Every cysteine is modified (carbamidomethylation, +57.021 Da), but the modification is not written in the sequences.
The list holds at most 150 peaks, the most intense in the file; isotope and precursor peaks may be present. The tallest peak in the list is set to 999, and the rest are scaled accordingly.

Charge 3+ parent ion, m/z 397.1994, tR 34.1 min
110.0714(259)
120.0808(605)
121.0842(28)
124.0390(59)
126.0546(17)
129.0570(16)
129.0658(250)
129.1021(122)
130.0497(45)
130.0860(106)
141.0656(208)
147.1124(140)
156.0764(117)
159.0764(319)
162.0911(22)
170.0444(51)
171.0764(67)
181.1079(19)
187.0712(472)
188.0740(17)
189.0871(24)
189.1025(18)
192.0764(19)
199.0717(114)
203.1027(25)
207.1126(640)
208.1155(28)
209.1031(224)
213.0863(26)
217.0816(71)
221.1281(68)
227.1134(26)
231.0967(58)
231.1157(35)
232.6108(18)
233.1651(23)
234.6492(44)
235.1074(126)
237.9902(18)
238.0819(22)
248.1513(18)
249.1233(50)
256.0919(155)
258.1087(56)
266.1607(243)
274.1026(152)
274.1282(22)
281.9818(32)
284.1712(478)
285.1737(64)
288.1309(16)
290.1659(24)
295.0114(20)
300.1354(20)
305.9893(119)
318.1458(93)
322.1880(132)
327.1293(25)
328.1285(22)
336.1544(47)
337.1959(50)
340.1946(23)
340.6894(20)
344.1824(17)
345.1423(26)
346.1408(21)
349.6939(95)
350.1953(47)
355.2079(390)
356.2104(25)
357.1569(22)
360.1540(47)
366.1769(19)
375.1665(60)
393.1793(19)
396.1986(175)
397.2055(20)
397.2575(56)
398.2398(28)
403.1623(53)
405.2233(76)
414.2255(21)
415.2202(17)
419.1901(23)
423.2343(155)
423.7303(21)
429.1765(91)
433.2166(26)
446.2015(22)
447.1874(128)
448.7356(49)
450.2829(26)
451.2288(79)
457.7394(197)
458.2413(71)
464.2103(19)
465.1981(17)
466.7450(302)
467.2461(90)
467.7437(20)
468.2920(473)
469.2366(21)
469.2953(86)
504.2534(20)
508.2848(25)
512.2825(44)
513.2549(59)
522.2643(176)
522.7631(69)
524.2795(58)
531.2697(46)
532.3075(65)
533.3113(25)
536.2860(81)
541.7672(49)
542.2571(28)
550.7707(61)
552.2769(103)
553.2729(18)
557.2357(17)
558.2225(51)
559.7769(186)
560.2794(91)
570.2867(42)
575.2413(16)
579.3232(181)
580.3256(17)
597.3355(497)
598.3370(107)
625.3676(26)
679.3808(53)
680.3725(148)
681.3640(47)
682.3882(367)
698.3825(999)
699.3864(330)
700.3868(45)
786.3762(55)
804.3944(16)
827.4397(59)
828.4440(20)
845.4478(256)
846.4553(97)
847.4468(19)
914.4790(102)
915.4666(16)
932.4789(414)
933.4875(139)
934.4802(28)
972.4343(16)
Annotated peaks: imm. H at 110.0714 | imm. F at 120.0808 | imm. F isotope at 121.0842 | b2 at 129.0658 | y1-H2O at 129.1021 | y1-NH3 at 130.0860 | y1 at 147.1124 | int(GE-CO) at 159.0764 | int(AH-CO) at 181.1079 | int(GE) at 187.0712 | int(GE) isotope at 188.0740 | int(ES-CO) at 189.0871 | int(ES-H2O) at 199.0717 | int(TE-CO) at 203.1027 | int(SF-CO) at 207.1126 | int(SF-CO) isotope at 208.1155 | int(AH) at 209.1031 | int(TE-H2O) at 213.0863 | int(ES) at 217.0816 | int(FT-CO) at 221.1281 | int(TE) at 231.0967 | y4++ at 234.6492 | int(SF) at 235.1074 | int(FT) at 249.1233 | int(GES-H2O) at 256.0919 | b3 at 258.1087 | y2-H2O at 266.1607 | int(GES) at 274.1026 | y2 at 284.1712 | y2 isotope at 285.1737 | y5-H2O++ at 290.1659 | int(SFT-H2O) at 318.1458 | int(LAH) at 322.1880 | b4-H2O at 327.1293 | int(SFT) at 336.1544 | y3-H2O at 337.1959 | y6-H2O++ at 340.6894 | int(TEL) at 344.1824 | b4 at 345.1423 | y6++ at 349.6939 | y6++ isotope at 350.1953 | y3 at 355.2079 | y3 isotope at 356.2104 | y7-H2O++ at 414.2255 | int(TELA) at 415.2202 | y7++ at 423.2343 | y4-H2O at 450.2829 | int(ELAH) at 451.2288 | y8-H2O++ at 457.7394 | y8-H2O++ isotope at 458.2413 | int(ESFT) at 465.1981 | y8++ at 466.7450 | y8++ isotope at 467.2461 | y8++ 2nd isotope at 467.7437 | y4 at 468.2920 | y4 isotope at 469.2953 | y9-H2O++ at 522.2643 | y9-H2O++ isotope at 522.7631 | y9++ at 531.2697 | y10-H2O++ at 550.7707 | y10++ at 559.7769 | y10++ isotope at 560.2794 | b6-H2O at 575.2413 | y5-H2O at 579.3232 | y5-H2O isotope at 580.3256 | y5 at 597.3355 | y5 isotope at 598.3370 | y6-H2O at 680.3725 | y6 at 698.3825 | y6 isotope at 699.3864 | y6 2nd isotope at 700.3868 | y7-H2O at 827.4397 | y7-H2O isotope at 828.4440 | y7 at 845.4478 | y7 isotope at 846.4553 | y8-H2O at 914.4790 | y8 at 932.4789 | y8 isotope at 933.4875
First choice: AGESFTELAHK, probability 99%
Precursor mass error: -0.9 ppm | Matched intensity: 77% | Backbone bonds with an ion: 10 of 10 | From protein: P2X purinoceptor 2 (P2RX2, Q9UBL9) | Residues whose order the peaks leave open: none

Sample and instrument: Taxonomy: Homo sapiens. For digestion, trypsin was used. Fragmentation used: HCD.